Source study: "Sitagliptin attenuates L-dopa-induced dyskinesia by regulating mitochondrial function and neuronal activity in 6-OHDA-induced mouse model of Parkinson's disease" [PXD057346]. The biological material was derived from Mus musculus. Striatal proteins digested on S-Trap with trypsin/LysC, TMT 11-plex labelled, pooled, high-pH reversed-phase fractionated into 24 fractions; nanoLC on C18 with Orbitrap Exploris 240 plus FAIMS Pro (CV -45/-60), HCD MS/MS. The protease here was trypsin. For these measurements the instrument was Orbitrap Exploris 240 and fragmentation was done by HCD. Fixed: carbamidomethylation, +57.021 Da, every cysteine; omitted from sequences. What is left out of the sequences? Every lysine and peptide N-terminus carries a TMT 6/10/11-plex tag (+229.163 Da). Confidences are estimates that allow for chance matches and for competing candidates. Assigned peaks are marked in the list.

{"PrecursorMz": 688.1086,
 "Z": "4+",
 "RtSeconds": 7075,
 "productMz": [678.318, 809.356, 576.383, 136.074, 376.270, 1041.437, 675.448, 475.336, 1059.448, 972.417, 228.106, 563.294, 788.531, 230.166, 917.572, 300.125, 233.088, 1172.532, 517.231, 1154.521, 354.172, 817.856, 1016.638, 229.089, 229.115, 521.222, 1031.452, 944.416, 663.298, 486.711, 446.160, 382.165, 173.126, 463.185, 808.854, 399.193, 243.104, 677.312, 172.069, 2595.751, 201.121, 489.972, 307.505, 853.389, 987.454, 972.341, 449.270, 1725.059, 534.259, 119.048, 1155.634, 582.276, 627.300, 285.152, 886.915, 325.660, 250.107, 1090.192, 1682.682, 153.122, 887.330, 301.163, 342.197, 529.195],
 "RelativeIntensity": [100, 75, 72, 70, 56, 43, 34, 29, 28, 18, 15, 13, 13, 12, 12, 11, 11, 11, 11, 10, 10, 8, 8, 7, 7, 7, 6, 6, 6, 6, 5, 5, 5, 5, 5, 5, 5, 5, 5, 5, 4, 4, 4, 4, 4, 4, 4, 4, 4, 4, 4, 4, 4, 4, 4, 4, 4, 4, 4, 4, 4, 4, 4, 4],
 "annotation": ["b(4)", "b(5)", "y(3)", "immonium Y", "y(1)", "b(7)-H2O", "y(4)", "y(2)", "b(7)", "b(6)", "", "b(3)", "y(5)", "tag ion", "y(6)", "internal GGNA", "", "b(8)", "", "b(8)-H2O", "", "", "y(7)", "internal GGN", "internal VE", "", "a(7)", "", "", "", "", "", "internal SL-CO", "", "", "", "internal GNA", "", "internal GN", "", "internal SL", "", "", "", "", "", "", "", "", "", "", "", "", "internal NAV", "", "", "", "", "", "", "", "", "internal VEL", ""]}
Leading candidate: FADDMYSLYGGNAVVELVTVK - 99%
PTMs: only the fixed ones | Share of listed intensity explained: 77% | Bonds covered: 13 of 20 | Measured neutral mass: 2748.405 Da | Stretches of unproven order: F1-D3, Y9-V14